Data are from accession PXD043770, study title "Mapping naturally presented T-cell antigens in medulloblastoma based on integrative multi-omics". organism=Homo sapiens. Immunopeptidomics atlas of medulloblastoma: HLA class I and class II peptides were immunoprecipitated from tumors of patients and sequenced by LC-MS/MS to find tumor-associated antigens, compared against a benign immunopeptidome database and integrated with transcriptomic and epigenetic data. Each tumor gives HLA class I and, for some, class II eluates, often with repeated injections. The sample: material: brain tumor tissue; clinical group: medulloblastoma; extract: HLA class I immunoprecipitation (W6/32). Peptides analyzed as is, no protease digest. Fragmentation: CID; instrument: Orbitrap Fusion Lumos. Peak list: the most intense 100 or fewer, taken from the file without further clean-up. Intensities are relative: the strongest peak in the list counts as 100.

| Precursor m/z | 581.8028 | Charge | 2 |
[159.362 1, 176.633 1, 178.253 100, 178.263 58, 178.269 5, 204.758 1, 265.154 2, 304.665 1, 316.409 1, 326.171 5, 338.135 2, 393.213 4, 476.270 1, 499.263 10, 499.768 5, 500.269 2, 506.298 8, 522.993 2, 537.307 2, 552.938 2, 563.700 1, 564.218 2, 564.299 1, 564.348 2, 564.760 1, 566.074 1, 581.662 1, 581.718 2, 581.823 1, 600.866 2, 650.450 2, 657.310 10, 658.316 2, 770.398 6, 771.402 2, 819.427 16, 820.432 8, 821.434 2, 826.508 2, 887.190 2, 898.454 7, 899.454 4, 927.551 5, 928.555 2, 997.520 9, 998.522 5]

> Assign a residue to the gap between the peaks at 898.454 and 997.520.
The gap comes to 99.066. The residue that fits is valine (V), residue mass 99.068.

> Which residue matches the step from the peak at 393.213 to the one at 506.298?
Delta = 113.085; match: leucine or isoleucine (L/I) (residue mass 113.084).

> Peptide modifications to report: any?
Nope.

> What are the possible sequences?
ETIPSEIQVF (prob. 0.99)

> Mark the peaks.
y2 = 265.154, y3 = 393.213, y4 = 506.298, y7 = 819.427, b6 = 657.310, b7 = 770.398, b8 = 898.454, b9 = 997.520, b3-H2O = 326.171, b6 isotope = 658.316, b7 isotope = 771.402, y7 isotope = 820.432, y7 2nd isotope = 821.434, b8 isotope = 899.454, b9 isotope = 998.522

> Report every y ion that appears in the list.
y2, y3, y4 and y7.

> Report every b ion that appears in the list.
b6, b7, b8 and b9.

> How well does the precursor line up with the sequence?
Compared with the calculated m/z (581.8032), the error amounts to -0.6 ppm.

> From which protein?
2'-5'-oligoadenylate synthase-like protein (OASL, Q15646), residues 428 to 437.